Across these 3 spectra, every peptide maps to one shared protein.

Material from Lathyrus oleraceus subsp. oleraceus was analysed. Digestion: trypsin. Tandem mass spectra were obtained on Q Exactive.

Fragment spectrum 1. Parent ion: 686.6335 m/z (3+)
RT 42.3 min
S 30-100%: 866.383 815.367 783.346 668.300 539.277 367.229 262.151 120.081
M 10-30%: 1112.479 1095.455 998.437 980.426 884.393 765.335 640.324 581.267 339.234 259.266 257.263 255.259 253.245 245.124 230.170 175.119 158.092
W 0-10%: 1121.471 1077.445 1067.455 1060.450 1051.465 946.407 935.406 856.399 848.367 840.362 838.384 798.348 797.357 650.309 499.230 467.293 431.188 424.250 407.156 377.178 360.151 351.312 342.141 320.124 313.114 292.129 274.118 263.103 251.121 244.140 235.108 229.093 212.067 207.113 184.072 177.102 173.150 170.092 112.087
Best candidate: [TMT6plex]-HGDEDTNNMFSGFDSR
Est. probability: 99%
Next best: none close
Fragment assignments:
mz,ion
175.12,y1
262.15,y2
377.18,y3
581.27,y5
668.30,y6
815.37,y7
946.41,y8
1060.45,y9
367.23,b1
424.25,b2
539.28,b3
783.35,b5
884.39,b6
998.44,b7
1112.48,b8
158.09,y1-NH3
244.14,y2-H2O
245.12,y2-NH3
360.15,y3-NH3
797.36,y7-H2O
798.35,y7-NH3
650.31,b4-H2O
765.34,b5-H2O
866.38,b6-H2O
980.43,b7-H2O
1095.46,b8-NH3
339.23,a1
856.40,a6
207.11,internal FS-CO
229.09,internal NN
235.11,internal FS
263.10,internal FD
274.12,internal FSG-H2O
292.13,internal FSG
320.12,internal GFD
407.16,internal SGFD
112.09,imm(R-NH3)
120.08,imm(F)
230.17,whole tag

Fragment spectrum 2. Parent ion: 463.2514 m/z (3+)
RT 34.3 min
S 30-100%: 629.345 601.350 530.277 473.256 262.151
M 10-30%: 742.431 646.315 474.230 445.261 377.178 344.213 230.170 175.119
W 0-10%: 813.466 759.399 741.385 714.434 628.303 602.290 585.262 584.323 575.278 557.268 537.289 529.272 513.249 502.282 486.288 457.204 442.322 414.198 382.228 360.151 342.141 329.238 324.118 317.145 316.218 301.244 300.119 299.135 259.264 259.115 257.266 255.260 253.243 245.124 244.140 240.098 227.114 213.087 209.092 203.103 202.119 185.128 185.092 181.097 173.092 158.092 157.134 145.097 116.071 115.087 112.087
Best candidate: [TMT6plex]-NEGVLATPDSR
Est. probability: 99%
Next best: none close
Fragment assignments:
mz,ion
175.12,y1
262.15,y2
377.18,y3
474.23,y4
575.28,y5
646.32,y6
759.40,y7
344.21,b1
473.26,b2
530.28,b3
629.35,b4
742.43,b5
813.47,b6
158.09,y1-NH3
244.14,y2-H2O
245.12,y2-NH3
360.15,y3-NH3
457.20,y4-NH3
557.27,y5-H2O
628.30,y6-H2O
741.39,y7-H2O
513.25,b3-NH3
316.22,a1
445.26,a2
502.28,a3
601.35,a4
714.43,a5
145.10,internal AT-CO
157.13,internal LA-CO
173.09,internal AT
185.09,internal PD-CO
185.13,internal LA
213.09,internal PD
300.12,internal PDS
112.09,imm(R-NH3)
230.17,whole tag

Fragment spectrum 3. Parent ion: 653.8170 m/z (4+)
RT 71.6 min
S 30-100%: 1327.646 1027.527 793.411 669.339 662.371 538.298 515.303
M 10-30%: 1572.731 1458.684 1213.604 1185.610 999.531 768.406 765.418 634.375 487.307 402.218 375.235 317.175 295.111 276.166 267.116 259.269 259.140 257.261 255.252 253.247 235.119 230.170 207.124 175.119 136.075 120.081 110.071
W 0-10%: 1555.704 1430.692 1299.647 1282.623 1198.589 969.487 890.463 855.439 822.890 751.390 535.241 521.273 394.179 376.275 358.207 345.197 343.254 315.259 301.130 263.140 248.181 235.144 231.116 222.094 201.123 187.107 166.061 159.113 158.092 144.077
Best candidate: [TMT6plex]-DGIFMPHWNMNANSVMYVTR
Est. probability: 99%
Next best: none close
Fragment assignments:
mz,ion
175.12,y1
276.17,y2
375.24,y3
538.30,y4
669.34,y5
768.41,y6
855.44,y7
969.49,y8
345.20,b1
402.22,b2
515.30,b3
662.37,b4
793.41,b5
890.46,b6
1027.53,b7
1213.60,b8
1327.65,b9
1458.68,b10
1572.73,b11
158.09,y1-NH3
259.14,y2-NH3
358.21,y3-NH3
521.27,y4-NH3
1555.70,b11-NH3
487.31,a3
634.38,a4
765.42,a5
999.53,a7
1185.61,a8
1299.65,a9
1430.69,a10
159.11,internal SV-CO
187.11,internal SV
201.12,internal VT
207.12,internal PH-CO
231.12,internal VM
235.12,internal PH
235.14,internal YV-CO
263.14,internal YV
267.12,internal MY-CO
295.11,internal MY
301.13,internal WN
394.18,internal VMY
535.24,internal PHWN
110.07,imm(H)
120.08,imm(F)
136.08,imm(Y)
230.17,whole tag

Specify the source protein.
Cupin type-1 domain-containing protein (KIW84_032049, A0A9D4XTC5, Pisum sativum).

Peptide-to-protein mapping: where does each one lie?
HGDEDTNNMFSGFDSR (206-221), DGIFMPHWNMNANSVMYVTR (435-454), NEGVLATPDSR (547-557).

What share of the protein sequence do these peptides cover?
That is 47 of 566 residues, so 8%.